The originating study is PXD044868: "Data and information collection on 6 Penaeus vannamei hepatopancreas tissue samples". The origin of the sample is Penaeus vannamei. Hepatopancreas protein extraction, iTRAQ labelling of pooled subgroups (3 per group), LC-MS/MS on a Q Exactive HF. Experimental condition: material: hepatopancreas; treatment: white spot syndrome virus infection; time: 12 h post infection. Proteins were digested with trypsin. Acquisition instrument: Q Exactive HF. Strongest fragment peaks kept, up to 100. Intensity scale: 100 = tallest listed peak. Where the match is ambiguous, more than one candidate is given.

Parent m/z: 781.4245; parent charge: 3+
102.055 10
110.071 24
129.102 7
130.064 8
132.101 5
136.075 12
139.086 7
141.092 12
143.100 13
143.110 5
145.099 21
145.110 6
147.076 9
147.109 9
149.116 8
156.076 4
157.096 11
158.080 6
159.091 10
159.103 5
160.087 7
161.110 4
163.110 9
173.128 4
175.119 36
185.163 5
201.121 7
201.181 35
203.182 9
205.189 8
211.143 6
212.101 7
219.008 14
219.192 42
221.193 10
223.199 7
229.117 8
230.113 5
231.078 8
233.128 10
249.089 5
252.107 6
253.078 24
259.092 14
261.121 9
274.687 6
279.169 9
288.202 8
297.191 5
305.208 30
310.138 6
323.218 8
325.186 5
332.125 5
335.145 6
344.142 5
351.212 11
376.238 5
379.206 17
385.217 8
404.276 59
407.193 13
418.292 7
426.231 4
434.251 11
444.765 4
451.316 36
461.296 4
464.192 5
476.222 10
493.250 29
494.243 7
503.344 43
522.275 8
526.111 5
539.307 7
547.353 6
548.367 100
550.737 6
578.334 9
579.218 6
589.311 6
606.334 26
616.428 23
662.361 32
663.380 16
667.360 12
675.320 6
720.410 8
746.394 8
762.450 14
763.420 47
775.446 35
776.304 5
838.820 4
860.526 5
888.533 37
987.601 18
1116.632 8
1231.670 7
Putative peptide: (itraq8)-ELDLIVEDTM(ox)TVDPK(itraq8)
Confidence: confident
Close rivals: n/a
Theoretical neutral mass: 2341.2548 Da
Precursor error: -1.3 ppm
Matched intensity: 24%
Cleavages seen: 10 of 14
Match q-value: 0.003
Neutral mass: 2341.252 Da
Fragment assignments: immonium E = 102.06, y2^2 = 274.69, int VED = 344.14, b1 = 434.25, y1 = 451.32, y2 = 548.37, b3 = 662.36, y4 = 762.45, b4 = 775.45, b5 = 888.53, b6 = 987.60, b7 = 1116.63, b8 = 1231.67